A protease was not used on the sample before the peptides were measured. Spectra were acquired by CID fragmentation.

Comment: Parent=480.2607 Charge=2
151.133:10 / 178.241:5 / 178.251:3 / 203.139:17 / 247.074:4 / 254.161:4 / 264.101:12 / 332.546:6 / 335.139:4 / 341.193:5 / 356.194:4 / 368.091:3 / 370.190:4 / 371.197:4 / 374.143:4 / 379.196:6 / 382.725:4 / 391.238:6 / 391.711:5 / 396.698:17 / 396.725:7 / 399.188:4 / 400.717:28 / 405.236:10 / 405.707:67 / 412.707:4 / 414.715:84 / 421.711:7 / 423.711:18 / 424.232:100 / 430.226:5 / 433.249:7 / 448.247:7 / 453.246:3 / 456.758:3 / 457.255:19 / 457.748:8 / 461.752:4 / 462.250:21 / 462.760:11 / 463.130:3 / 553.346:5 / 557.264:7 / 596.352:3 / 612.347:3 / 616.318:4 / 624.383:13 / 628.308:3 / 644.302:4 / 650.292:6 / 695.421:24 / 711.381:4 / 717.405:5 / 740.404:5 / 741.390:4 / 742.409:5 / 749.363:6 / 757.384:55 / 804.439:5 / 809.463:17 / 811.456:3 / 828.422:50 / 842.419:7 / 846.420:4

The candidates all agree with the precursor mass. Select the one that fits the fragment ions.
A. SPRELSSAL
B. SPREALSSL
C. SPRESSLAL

Select C (SPRESSLAL). Matches among the b and y ions: 6 for A, 5 for B and 8 for C.

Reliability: 99%
Fragment annotation: [(203.139, "y2"), (341.193, "b3"), (557.264, "b5"), (644.302, "b6"), (757.384, "b7"), (379.196, "b7 2+"), (828.422, "b8"), (414.715, "b8 2+"), (370.190, "b7-H2O 2+"), (405.707, "b8-H2O 2+")]